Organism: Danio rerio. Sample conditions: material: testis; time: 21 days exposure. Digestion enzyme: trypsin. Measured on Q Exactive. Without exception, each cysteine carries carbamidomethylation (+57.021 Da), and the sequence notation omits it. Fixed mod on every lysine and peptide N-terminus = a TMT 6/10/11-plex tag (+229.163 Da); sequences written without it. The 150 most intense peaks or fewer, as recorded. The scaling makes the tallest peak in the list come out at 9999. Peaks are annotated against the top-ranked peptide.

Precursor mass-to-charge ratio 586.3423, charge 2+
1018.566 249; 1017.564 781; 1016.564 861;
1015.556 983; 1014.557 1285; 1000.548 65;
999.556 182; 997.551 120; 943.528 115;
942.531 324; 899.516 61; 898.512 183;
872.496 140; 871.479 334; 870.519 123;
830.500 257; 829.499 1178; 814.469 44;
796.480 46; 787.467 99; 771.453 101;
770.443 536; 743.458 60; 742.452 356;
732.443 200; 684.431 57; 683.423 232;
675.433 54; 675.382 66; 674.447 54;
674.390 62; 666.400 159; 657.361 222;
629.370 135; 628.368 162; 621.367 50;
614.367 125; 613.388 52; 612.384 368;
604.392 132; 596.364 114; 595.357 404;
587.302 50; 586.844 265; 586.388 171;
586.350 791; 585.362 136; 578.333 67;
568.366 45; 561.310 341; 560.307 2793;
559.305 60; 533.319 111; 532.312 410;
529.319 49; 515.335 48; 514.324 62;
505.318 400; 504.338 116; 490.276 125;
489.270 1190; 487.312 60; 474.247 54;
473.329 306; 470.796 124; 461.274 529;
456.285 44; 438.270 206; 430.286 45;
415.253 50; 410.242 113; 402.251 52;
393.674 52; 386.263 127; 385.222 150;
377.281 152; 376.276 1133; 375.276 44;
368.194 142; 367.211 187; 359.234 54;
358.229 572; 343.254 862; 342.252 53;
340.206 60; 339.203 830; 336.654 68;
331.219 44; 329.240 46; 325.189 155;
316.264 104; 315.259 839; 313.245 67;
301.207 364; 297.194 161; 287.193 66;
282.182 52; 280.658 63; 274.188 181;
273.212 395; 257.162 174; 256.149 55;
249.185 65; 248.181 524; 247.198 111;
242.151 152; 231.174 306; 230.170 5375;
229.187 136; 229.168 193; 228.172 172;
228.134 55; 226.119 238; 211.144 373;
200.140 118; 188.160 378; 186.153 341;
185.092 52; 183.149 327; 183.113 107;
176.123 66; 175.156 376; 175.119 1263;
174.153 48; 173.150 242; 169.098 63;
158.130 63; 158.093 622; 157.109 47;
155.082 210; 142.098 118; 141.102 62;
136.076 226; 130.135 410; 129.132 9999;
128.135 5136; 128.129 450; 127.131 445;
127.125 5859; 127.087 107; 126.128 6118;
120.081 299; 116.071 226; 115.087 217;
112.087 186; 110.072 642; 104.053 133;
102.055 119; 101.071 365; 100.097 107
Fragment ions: 175.119 y1 +R, 274.188 y2 +V, 402.251 y3 +Q, 515.335 y4 +L, 612.384 y5 +P, 683.423 y6 +A, 814.469 y7 +M, 871.479 y8 +G, 301.207 b1 +A, 358.229 b2 +G, 489.270 b3 +M, 560.307 b4 +A, 657.361 b5 +P, 770.443 b6 +L, 898.512 b7 +Q, 157.109 y1-H2O, 158.093 y1-NH3, 257.162 y2-NH3, 385.222 y3-NH3, 595.357 y5-NH3, 666.400 y6-NH3, 273.212 a1, 461.274 a3, 532.312 a4, 742.452 a6, 282.182 internal APL, 339.203 internal PLQ, 410.242 internal APLQ, 438.270 internal PLQV, 101.071 Q immonium, 104.053 M immonium, 112.087 R-NH3 immonium, 230.170 intact tag, 126.128 reporter ion, 127.125 reporter ion, 127.131 reporter ion, 128.129 reporter ion, 128.135 reporter ion, 129.132 reporter ion, 130.135 reporter ion, 176.123 y1 isotope, 231.174 intact tag isotope, 340.206 internal PLQ isotope, 359.234 b2 isotope, 490.276 b3 isotope, 533.319 a4 isotope, 561.310 b4 isotope, 596.364 y5-NH3 isotope, 613.388 y5 isotope, 684.431 y6 isotope, 743.458 a6 isotope, 771.453 b6 isotope, 899.516 b7 isotope
Sequence: AGMAPLQVR
How sure: near certain
Formula: C48[13C]4H91N14[15N]O13S | Calculated mass: 1170.6746 Da | Error: -3.9 ppm | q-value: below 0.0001 | Source protein: Filamin-A isoform X1 (flna, A0A8M3AYA1)